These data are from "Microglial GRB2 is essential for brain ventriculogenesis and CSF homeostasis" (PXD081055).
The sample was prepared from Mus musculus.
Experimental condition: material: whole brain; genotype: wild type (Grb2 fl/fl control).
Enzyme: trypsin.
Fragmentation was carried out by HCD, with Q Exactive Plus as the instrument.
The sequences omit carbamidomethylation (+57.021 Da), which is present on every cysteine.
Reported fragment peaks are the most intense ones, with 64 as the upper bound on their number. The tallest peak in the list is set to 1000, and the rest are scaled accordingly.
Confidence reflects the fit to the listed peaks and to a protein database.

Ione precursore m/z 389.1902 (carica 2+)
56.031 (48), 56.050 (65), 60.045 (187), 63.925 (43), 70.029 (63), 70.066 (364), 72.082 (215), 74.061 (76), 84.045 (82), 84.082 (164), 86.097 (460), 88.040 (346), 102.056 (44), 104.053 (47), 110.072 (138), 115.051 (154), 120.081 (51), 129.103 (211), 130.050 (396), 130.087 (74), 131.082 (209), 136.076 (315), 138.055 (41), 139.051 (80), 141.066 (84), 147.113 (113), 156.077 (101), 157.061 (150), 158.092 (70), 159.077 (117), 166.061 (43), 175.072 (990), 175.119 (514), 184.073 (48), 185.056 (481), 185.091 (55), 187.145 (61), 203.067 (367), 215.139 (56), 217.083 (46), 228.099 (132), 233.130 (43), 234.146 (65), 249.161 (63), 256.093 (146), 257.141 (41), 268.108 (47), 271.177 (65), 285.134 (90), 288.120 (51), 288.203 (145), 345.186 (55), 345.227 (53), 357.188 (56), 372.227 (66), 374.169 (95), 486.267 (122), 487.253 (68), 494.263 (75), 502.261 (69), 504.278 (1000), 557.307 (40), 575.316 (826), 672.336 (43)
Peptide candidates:
1. DSADTLR (90%)
Modifications: none
Chemical formula: C30H52N10O14
Share of listed intensity explained: 62%
Cleavages seen: 4 of 6
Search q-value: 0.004
Observed mass: 776.366 Da
Order not shown by the fragments: D1-S2, D4-T5
Fragment ions: 60.045 imm S | 74.061 imm T | 86.097 imm L/I | 88.040 a1 | 131.082 int. SA-CO | 141.066 int. SA-H2O | 158.092 y1-NH3 | 159.077 int. SA | 175.072 a2 | 175.119 y1 | 185.056 b2-H2O | 187.145 int. TL-CO | 203.067 b2 | 215.139 int. TL | 217.083 int. DT | 256.093 b3-H2O | 271.177 y2-NH3 | 288.120 int. ADT | 288.203 y2 | 372.227 y3-NH3 | 486.267 y4-H2O | 487.253 y4-NH3 | 504.278 y4 | 557.307 y5-H2O | 575.316 y5